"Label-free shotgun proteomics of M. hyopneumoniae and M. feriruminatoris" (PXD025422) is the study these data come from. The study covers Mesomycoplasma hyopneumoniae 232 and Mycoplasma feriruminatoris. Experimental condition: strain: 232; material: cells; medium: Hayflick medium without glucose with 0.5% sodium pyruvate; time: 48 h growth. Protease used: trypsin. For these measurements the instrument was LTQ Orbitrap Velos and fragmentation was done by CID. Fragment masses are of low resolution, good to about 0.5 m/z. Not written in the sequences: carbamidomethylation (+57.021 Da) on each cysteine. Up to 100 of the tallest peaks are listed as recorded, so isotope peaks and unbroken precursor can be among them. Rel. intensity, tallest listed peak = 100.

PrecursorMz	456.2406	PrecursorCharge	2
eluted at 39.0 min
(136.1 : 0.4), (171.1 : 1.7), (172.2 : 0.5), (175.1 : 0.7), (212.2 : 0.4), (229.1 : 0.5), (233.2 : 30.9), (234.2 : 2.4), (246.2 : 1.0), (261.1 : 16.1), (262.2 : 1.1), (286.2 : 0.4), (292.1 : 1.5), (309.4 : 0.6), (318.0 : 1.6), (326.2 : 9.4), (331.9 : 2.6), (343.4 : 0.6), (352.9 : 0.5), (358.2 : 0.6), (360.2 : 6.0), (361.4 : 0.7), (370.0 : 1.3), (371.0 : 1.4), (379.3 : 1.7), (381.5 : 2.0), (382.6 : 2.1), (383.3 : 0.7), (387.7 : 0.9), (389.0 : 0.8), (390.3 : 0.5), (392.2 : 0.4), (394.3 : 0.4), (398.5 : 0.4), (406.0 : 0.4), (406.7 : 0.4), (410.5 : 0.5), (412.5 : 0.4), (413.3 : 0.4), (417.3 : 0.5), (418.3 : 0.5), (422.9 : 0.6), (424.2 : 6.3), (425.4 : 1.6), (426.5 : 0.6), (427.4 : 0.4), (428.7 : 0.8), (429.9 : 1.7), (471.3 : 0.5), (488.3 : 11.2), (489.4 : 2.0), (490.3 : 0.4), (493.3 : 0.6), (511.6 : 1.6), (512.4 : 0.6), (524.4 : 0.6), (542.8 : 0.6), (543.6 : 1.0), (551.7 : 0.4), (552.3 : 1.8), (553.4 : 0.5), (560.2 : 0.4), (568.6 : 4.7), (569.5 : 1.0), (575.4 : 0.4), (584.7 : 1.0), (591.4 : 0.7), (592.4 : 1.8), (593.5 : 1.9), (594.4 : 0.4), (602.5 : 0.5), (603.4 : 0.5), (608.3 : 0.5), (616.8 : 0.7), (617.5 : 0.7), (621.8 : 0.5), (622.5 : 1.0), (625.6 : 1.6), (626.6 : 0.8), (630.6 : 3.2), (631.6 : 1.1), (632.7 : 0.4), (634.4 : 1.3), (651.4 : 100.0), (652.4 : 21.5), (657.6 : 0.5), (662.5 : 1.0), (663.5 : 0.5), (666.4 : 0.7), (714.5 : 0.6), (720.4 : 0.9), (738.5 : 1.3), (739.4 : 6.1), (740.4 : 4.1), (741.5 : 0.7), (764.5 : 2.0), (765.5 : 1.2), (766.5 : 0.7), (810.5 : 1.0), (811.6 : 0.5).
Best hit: FIYQNAR - 98%
Calculated mass: 910.4661 Da
Mass error: +0.6 ppm
Intensity explained: 70%
Protein match: Uncharacterized protein (mhp537, Q600B9)
Residues whose order the peaks leave open: N5-R7
Assignments: y5 at 651.4 | a2 at 233.2 | y5 isotope at 652.4 | b2 at 261.1 | y4 at 488.3 | y5 2+ at 326.2 | b3 at 424.2 | y3 at 360.2 | y6 at 764.5 | y4 isotope at 489.4 | b3 isotope at 425.4 | y6 isotope at 765.5 | y3 isotope at 361.4